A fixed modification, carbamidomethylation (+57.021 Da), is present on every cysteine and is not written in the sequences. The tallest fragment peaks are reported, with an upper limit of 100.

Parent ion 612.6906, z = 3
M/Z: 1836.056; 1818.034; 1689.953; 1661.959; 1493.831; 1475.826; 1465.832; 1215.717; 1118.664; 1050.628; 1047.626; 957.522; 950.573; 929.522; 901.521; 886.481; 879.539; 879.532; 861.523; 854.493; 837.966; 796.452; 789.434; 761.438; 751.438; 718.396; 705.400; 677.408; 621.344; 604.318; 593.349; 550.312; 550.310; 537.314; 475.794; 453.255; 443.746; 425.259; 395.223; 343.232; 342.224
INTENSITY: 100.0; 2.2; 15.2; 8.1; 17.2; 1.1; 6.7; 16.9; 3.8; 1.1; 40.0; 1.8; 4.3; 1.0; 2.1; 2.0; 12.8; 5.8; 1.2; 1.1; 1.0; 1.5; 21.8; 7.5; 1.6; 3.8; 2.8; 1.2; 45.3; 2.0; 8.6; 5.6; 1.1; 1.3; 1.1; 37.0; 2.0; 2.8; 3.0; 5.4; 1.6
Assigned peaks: y3 = 343.232; b8++ = 395.223; a4 = 425.259; b9++ = 443.746; b4 = 453.255; y9++ = 475.794; internal PSRPV = 537.314; b5 = 550.310; a6 = 593.349; b6-NH3 = 604.318; b6 = 621.344; b7 = 718.396; a8 = 761.438; b8 = 789.434; y16-NH3++ = 796.452; y8-H2O = 861.523; y8 = 879.539; b9 = 886.481; a10 = 929.522; y9 = 950.573; b10 = 957.522; y10 = 1047.626; y11 = 1118.664; y12 = 1215.717; a15 = 1465.832; b15-H2O = 1475.826; b15 = 1493.831; a17 = 1661.959; b17 = 1689.953; precursor = 1836.056
Top hit: RAPQPAPAPAPSRPVPVK [0.99]
Error: -1.6 ppm
Cleavages seen: 9 of 17
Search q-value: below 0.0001
Source protein: Translation initiation factor IF-2 (infB, B2UQQ3)
Stretches of unproven order: R1-Q4, P11-V15, P16-V17

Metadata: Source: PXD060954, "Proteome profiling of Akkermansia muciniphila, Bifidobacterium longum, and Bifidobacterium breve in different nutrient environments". The sample is from Akkermansia muciniphila ATCC BAA-835. Conditions of this sample: strain: ATCC BAA-835; treatment: monoculture; medium: BHI base medium; material: cell pellet; time: 24 h. Digestion enzyme: trypsin. Which instrument? timsTOF Pro.